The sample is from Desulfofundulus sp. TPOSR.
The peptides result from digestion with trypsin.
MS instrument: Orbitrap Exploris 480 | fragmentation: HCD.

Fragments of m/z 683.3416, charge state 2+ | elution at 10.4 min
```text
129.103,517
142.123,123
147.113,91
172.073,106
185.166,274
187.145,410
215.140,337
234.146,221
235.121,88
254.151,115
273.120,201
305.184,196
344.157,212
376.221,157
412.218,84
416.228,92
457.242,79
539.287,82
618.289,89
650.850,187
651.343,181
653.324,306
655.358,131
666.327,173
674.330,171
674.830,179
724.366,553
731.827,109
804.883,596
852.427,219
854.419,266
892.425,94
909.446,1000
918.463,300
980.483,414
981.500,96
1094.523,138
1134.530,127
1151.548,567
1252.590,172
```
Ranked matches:
- ITGNAGQANYAASK (confidence 0.70)
- LTGNAGQANYAASK (confidence 0.30)
Matched peaks, taking the likeliest candidate:
- y1, 147.113
- y2, 234.146
- y3, 305.184
- y4, 376.221
- y5, 539.287
- y6, 653.324
- y7, 724.366
- y8, 852.427
- y9, 909.446
- y10, 980.483
- y11, 1094.523
- y12, 1151.548
- y13, 1252.590
- b2, 215.140
- b5, 457.242
- y1-H2O, 129.103
- y9-NH3, 892.425
- y12-NH3, 1134.530
- y13-NH3++, 618.289
- b3-H2O, 254.151
- a2, 187.145
- prec-NH3++, 674.830
- int(GN), 172.073
- int(TGN), 273.120
- int(TGNA), 344.157